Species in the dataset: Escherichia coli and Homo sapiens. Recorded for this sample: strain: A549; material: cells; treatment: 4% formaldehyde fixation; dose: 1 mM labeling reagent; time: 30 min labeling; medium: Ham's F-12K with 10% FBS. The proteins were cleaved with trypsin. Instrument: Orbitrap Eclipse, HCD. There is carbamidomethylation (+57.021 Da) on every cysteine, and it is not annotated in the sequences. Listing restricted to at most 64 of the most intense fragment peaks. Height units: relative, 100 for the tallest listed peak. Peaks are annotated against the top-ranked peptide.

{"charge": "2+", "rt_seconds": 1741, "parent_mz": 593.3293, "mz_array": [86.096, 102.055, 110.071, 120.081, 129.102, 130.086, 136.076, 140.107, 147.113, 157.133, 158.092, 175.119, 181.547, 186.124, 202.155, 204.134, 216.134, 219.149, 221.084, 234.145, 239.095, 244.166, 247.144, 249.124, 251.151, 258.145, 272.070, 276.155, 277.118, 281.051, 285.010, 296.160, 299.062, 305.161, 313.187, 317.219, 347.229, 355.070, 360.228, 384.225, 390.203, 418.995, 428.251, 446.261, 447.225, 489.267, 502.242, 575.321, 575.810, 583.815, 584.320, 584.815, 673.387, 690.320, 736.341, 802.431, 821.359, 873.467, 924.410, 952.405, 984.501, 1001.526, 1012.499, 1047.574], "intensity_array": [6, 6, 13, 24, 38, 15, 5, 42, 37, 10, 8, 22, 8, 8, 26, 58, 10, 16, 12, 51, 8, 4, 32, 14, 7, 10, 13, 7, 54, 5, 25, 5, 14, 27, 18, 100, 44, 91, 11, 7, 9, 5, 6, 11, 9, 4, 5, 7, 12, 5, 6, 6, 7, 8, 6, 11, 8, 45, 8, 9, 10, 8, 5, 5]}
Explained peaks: y1+ +K 147.113; y2+ +E 276.155; y4+ +NV 489.267; y5+ +K[Propionyl] 673.387; y6+ +E 802.431; y7+ +A 873.467; y8+ +Q 1001.526; b2+ +K[Propionyl]Q 313.187; b3+ +A 384.225; y1-H2O+ 129.102; y1-NH3+ 130.086; y2-H2O+ 258.145; y8-NH3+ 984.501; b2-NH3+ 296.160; a1+ 157.133; parent-H2O++ 584.320; parent-NH3++ 584.815; E immonium 102.055
Top hit: K[Propionyl]QAEK[Propionyl]NVEK - 90%
Formula: C51H88N14O18 | Calculated monoisotopic mass: 1184.6401 Da | Precursor mass error: +3.3 ppm | Protein match: Large ribosomal subunit protein uL13 (RPL13A, P40429) | Protein's organism: Homo sapiens | Precursor neutral mass: 1184.644 Da